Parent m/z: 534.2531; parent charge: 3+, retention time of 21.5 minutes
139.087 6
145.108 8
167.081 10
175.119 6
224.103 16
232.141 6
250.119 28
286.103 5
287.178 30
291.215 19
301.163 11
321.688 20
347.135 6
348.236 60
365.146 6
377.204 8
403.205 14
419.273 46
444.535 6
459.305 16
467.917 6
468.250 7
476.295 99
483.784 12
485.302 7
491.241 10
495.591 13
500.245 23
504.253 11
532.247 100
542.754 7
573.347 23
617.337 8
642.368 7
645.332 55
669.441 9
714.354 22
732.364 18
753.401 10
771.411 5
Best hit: [iTRAQ4plex]-SNGELSES[Phospho]PGAGK[iTRAQ4plex] (almost certain, 99%)
Chemical formula: C57[13C]6H106N17[15N]2O27P | Monoisotopic mass: 1599.7385 Da | Bond coverage: 10 of 12 | From protein: Nucleosome-remodeling factor subunit BPTF (BPTF, Q12830) | Protein positions: 756-768 | Neutral mass: 1599.737 Da | Residues whose order the peaks leave open: N2-G3, E7-S8
Peak annotations: 145.11 intact tag, 232.14 b(1), 287.18 y(5)^2, 291.22 y(1), 321.69 y(6)-98^2, 348.24 y(2), 403.21 b(3), 419.27 y(3), 476.30 y(4), 504.25 a(4), 532.25 b(4), 573.35 y(5), 617.34 a(5), 642.37 y(6)-98, 645.33 b(5), 714.35 b(6)-18, 732.36 b(6), 771.41 y(7)-98

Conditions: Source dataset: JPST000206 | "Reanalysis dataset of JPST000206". Biological source: Homo sapiens. Conditions of this sample: strain: HCT116; material: cells; extract: IMAC phosphopeptide enrichment; itraq mix: metastatic clone (116, 117) and non-metastatic parent clone (114, 115). Digestion enzyme: trypsin. Spectra from LTQ Orbitrap Velos.